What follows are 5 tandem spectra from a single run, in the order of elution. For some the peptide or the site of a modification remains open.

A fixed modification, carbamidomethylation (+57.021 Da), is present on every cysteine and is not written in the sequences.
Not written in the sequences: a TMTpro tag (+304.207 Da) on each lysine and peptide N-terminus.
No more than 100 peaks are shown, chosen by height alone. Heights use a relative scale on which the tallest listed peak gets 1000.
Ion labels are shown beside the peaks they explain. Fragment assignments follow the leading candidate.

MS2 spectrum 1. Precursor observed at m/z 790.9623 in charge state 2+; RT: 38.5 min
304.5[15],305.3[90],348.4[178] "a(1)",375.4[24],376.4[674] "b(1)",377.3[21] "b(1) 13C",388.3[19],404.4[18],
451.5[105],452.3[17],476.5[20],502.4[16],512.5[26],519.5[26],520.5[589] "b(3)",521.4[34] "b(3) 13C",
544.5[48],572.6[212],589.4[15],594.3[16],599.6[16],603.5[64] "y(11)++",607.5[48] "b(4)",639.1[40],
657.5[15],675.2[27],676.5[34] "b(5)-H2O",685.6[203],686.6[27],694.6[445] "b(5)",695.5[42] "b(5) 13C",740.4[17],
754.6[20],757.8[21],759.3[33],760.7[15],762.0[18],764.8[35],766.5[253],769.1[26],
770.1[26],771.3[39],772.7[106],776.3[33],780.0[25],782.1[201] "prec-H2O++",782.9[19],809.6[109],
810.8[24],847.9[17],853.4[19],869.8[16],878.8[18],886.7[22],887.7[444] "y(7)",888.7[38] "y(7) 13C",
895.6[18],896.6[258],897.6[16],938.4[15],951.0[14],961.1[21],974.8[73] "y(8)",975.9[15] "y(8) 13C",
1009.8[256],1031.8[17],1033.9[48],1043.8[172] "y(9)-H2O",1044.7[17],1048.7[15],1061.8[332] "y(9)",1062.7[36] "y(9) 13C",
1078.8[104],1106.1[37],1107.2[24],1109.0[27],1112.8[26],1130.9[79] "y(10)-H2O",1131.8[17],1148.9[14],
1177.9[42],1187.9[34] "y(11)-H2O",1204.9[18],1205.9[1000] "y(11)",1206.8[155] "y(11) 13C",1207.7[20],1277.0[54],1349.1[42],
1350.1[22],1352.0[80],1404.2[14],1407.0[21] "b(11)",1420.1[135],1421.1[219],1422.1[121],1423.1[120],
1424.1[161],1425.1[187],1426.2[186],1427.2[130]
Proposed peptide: AGSSSSRSLRLR
Certainty: 45%

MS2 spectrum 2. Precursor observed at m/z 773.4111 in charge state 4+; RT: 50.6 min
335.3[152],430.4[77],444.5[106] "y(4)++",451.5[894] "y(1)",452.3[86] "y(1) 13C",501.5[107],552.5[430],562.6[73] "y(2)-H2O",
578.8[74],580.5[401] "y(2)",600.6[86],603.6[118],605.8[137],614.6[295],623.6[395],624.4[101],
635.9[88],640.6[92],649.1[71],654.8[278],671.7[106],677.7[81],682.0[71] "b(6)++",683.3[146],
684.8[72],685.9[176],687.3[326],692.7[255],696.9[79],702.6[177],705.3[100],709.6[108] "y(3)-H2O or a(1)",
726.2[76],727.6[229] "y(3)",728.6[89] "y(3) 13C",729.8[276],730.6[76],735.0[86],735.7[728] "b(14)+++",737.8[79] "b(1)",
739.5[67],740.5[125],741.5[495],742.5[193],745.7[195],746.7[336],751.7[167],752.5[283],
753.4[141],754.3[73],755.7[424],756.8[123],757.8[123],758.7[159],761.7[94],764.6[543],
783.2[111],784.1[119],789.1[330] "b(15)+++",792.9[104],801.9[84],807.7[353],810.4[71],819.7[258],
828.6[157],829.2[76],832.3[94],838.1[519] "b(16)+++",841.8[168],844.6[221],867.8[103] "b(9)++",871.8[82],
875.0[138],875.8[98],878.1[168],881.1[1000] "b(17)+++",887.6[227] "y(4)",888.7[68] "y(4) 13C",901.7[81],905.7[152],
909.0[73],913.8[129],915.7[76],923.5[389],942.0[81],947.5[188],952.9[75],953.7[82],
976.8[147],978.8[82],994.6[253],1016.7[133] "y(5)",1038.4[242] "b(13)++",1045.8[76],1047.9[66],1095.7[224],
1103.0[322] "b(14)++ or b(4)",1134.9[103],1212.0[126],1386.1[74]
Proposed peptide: KHDIM[Oxidation]IQENGNGLECFEK
Certainty: 99%
Calculated mass: 3089.6096 Da | Cleavages seen: 8 of 17 | Organism: Homo sapiens

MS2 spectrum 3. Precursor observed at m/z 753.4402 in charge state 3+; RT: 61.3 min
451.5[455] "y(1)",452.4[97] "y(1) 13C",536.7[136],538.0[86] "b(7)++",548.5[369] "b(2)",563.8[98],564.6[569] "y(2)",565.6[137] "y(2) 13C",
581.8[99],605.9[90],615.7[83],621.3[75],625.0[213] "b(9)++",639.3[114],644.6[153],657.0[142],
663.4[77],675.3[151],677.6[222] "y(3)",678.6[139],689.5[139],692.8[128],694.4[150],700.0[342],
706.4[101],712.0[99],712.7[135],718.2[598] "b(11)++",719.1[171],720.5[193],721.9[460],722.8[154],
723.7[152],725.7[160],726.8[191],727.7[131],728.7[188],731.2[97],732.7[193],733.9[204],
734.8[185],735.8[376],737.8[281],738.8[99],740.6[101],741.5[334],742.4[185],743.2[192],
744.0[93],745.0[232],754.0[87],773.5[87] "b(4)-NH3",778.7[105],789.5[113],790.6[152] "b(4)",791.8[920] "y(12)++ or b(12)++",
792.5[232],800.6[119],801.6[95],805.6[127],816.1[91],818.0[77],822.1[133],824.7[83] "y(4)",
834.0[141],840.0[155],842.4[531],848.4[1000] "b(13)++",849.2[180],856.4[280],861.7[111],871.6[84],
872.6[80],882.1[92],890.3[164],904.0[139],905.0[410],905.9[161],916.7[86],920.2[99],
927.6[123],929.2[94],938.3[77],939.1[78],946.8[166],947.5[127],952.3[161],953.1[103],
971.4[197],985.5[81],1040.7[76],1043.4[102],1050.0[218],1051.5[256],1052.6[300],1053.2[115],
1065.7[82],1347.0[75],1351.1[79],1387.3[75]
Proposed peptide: RSEIVANSSGEFILK
Certainty: 45%

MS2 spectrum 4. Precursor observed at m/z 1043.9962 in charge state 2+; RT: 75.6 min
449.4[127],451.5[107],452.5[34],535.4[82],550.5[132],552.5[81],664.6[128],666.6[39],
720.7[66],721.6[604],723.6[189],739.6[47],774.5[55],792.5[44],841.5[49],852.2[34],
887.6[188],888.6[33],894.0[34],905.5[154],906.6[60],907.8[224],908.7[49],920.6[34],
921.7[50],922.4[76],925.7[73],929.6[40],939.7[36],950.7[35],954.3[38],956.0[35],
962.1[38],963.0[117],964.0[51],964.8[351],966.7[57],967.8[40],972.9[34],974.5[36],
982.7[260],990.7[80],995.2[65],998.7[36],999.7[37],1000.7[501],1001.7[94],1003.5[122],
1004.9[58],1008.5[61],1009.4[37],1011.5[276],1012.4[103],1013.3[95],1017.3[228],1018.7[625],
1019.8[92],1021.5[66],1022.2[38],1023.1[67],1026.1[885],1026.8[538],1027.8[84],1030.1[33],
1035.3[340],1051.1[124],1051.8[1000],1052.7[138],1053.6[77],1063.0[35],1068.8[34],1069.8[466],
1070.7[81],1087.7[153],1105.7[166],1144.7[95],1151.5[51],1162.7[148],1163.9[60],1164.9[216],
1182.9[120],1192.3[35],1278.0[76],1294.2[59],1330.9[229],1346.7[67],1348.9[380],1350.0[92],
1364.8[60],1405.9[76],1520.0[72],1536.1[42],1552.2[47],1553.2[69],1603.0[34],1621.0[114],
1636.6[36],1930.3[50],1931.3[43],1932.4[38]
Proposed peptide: no reliable match

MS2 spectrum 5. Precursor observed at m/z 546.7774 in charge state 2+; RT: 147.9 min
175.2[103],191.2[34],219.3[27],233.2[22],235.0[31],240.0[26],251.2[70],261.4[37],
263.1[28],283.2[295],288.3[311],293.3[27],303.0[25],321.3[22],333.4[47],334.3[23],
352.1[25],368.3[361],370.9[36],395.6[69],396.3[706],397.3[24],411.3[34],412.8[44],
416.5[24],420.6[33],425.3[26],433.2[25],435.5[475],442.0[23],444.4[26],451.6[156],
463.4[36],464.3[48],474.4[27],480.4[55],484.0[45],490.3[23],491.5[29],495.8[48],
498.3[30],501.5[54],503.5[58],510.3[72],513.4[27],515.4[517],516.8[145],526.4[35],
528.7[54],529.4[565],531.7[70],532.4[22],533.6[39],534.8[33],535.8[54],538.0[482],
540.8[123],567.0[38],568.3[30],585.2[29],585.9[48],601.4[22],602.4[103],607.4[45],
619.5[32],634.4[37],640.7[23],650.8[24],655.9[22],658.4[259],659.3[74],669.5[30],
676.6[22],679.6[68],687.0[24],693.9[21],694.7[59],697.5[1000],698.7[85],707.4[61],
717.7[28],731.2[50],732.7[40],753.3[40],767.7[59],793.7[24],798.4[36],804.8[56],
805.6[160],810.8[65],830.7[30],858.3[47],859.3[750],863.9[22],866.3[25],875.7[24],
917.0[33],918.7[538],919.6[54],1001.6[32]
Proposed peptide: unknown

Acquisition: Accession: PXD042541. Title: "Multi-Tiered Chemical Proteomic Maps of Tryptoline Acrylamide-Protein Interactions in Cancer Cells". This sample is of Homo sapiens origin. The study maps protein targets of stereochemically defined, alkyne-tagged tryptoline acrylamide electrophiles (stereoprobes) in human cancer cells. It combines protein-directed and cysteine-directed activity-based protein profiling of compound-treated cells. Each run appears to combine several compound treatments in one multiplexed sample. Human cancer cells treated with alkynylated stereoprobes; labelled proteins enriched and analysed by multiplexed chemoproteomic LC-MS/MS on Orbitrap Fusion/Eclipse. Proteins were digested with trypsin. The experiment used CID for fragmentation. The fragment scans are low resolution (about ±0.5 m/z).